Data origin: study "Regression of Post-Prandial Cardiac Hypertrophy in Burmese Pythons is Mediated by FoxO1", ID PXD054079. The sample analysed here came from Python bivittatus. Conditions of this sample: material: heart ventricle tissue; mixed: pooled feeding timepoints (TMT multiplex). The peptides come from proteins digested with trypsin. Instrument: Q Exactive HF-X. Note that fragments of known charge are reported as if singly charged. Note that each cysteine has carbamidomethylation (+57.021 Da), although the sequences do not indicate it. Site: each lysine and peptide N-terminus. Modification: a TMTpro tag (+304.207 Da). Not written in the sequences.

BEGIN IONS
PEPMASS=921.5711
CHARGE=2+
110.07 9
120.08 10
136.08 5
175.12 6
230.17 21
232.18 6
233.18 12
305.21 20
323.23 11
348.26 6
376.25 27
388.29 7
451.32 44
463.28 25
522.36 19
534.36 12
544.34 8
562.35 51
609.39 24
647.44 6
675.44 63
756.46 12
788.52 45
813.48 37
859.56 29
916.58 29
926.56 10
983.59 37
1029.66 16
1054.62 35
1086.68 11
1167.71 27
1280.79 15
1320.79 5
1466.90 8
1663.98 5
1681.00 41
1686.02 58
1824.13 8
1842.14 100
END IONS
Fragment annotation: 120.08 imm F, 305.21 intact tag, 348.26 a1, 376.25 b1, 451.32 y1, 463.28 b2, 522.36 y2, 534.36 a3, 544.34 b3-H2O, 562.35 b3, 609.39 y3, 647.44 a4, 675.44 b4, 756.46 y4, 788.52 b5, 813.48 y5, 859.56 b6, 916.58 b7, 926.56 y6, 983.59 y7, 1029.66 b8, 1054.62 y8, 1086.68 b9, 1167.71 y9, 1280.79 y10, 1320.79 b11, 1466.90 y12, 1842.14 precursor
Peptide call: ASVILAGLGFSAK
ID confidence: 99%
Molecular formula: C73[13C]14H146N16[15N]4O22 | Theoretical neutral mass: 1841.1272 Da | Bonds covered: 12 of 12 | Source protein: ATP-binding cassette sub-family F member 3 (ABCF3, A0A9F2WJM3) | Organism: Python bivittatus | Observed mass: 1841.128 Da | Order taken from the database: none